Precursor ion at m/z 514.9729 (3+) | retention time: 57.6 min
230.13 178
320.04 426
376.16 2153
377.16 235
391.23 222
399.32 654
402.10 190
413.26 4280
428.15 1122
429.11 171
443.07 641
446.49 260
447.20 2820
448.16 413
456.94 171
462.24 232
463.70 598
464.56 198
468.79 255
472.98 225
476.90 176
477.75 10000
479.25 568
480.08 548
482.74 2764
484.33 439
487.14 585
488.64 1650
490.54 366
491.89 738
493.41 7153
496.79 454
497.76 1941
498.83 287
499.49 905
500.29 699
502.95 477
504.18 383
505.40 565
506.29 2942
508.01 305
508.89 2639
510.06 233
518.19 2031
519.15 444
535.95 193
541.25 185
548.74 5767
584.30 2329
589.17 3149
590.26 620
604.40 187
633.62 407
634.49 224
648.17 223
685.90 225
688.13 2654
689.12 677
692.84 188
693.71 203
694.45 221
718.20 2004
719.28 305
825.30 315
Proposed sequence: (+229.16)-FTPLHEAAAK(+229.16) (near certain, 99%)
Theoretical neutral mass: 1541.8972 Da | Precursor mass error: -0.2 ppm | Explained intensity: 58% | Observed mass: 1541.897 Da | Stretches of unproven order: F1-L4
Fragment matches: 376.16: y1+, 413.26: b5++, 428.15: y6++, 447.20: y2+, 448.16: y2+ isotope, 477.75: b6++, 508.89: precursor-H2O+++, 518.19: y3+, 519.15: y3+ isotope, 548.74: b8++, 584.30: b9++ or y9++, 589.17: y4+, 590.26: y4+ isotope, 688.13: b4+, 689.12: b4+ isotope, 718.20: y5+, 719.28: y5+ isotope, 825.30: b5+

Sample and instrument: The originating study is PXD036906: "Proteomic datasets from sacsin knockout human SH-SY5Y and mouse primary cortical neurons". In terms of species, the sample is from Mus musculus. Digestion of the proteins employed trypsin. Precursors were fragmented using CID. Fragments were measured at unit resolution, so match them within 0.5 m/z.